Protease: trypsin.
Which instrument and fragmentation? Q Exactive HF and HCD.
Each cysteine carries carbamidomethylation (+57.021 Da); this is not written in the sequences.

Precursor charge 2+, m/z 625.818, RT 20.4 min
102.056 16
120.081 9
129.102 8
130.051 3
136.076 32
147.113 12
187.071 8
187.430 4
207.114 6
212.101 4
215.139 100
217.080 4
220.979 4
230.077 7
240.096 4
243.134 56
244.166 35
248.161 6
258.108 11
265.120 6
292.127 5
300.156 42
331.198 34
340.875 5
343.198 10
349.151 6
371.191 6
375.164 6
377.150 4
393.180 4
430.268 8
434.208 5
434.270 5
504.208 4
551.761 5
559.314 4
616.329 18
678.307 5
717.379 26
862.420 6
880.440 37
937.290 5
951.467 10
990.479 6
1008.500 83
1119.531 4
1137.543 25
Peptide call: IEGAYTGEVSPK
How sure: very high, 99%
Chemical formula: C55H87N13O20
Calculated mass: 1249.6190 Da
Matched intensity: 84%
Bond coverage: 11 of 11
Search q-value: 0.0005
Neutral mass: 1249.621 Da
Order not shown by the fragments: none
Ion assignments: [(147.113, "y1+"), (244.166, "y2+"), (331.198, "y3+"), (430.268, "y4+"), (559.314, "y5+"), (616.329, "y6+"), (717.379, "y7+"), (880.440, "y8+"), (1008.500, "y10+"), (1137.543, "y11+"), (243.134, "b2+"), (300.156, "b3+"), (371.191, "b4+"), (129.102, "y1-H2O+"), (990.479, "y10-H2O+"), (1119.531, "y11-H2O+"), (215.139, "a2+"), (343.198, "a4+"), (187.071, "int(EG)"), (240.096, "int(EGA-H2O)"), (258.108, "int(EGA)"), (265.120, "int(YT)"), (292.127, "int(GAY)"), (102.056, "immonium E"), (136.076, "immonium Y")]